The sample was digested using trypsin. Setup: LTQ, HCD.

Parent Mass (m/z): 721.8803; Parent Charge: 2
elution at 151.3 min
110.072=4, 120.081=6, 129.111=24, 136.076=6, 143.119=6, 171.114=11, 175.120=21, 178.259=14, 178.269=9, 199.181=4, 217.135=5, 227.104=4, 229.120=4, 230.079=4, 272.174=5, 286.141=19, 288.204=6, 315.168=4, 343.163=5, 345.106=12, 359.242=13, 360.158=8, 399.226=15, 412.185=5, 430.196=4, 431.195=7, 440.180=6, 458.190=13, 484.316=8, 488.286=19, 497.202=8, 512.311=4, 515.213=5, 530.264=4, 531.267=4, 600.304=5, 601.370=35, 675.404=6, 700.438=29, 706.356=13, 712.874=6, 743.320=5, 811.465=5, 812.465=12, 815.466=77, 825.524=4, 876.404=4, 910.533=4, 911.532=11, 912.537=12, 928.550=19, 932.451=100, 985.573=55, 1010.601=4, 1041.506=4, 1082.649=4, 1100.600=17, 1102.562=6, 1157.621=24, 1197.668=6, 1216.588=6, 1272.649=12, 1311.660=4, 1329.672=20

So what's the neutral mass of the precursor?
1441.746 Da [(m/z − 1.00728) × 2].

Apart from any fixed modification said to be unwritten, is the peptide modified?
Yes, namely deamidation on N5.

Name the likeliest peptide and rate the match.
LGDGN(deam)GLDVIEAIR
Confidence: 99%
Not ruled out: nothing close

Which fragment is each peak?
815.466  y7
985.573  y9
601.370  y5
700.438  y6
1157.621  y11
175.120  y1
1329.672  y13
488.286  y4
928.550  y8
286.141  b3
1100.600  y10
458.190  b5
359.242  y3
912.537  y8-NH3 isotope
345.106  int. GDGN(deam)
1272.649  y12
911.532  y8-NH3
171.114  b2
497.202  b6-H2O
712.874  p-H2O++
440.180  b5-H2O
143.119  a2
288.204  y2
515.213  b6
743.320  b8
343.163  b4
229.120  int. LD
910.533  y8-H2O
230.079  int. GDG
430.196  a5
1311.660  y13-H2O
315.168  a4

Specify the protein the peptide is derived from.
Acid tolerance regulatory protein ActR (actR, Q2KE48), residues 74 to 87.

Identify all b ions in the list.
b2, b3, b4, b5, b6 and b8.

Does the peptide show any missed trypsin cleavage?
No.

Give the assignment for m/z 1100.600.
At m/z 1100.600 the ion is y10, which denotes the last 10 residues (NGLDVIEAIR), charge 1+.